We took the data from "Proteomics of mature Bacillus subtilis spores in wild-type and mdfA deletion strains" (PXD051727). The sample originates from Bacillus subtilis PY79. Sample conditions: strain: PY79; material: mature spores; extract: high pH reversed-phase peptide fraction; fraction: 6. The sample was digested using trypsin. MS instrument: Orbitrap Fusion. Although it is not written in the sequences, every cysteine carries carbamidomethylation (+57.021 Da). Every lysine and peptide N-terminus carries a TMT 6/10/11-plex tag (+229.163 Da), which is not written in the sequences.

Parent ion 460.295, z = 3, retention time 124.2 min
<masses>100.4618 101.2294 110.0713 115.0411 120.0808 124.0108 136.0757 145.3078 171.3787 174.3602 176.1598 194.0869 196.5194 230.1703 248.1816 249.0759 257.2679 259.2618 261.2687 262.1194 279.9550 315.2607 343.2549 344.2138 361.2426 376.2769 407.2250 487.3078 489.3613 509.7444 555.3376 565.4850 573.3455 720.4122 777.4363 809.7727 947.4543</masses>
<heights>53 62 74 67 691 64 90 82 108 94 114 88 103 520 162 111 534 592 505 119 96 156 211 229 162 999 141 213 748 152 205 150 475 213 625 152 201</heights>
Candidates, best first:
  LTEFGIIK	0.99
Explained intensity: 52%
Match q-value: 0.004
Taxon: Bacillus subtilis
Measured neutral mass: 1377.863 Da
Labelled peaks: y1 376.2769, y2 489.3613, Imm-F 120.0808, b5 777.4363, cleaved tag 230.1703, b3 573.3455, b4 720.4122, b1 343.2549, b3-H2O 555.3376, a1 315.2607